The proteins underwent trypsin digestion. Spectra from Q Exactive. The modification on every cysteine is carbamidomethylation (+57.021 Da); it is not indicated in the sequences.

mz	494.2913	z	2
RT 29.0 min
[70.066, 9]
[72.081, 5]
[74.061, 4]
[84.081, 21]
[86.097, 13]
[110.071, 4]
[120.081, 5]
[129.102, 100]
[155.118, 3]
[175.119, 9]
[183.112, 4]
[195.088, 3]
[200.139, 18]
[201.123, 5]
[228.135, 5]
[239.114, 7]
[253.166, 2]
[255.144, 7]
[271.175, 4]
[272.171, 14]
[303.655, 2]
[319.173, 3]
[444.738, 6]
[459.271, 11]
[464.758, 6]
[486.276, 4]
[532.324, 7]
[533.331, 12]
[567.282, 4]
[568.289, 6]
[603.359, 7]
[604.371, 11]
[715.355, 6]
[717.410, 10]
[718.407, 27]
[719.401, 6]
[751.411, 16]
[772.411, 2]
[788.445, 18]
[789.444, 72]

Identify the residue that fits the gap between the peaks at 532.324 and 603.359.
The spacing comes out at 71.035. That corresponds to alanine (A), residue mass 71.037.

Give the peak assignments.
ion	m/z
immonium K-NH3	84.081
b2	200.139
y7	788.445
y2	272.171
immonium L/I	86.097
y6	717.410
y1	175.119
immonium P	70.066
y4	532.324
y2-NH3	255.144
y5	603.359
immonium F	120.081
b2-NH3	183.112
b3	271.175
b3-H2O	253.166

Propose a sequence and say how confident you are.
AKANAFIPR
Est. probability: 0.99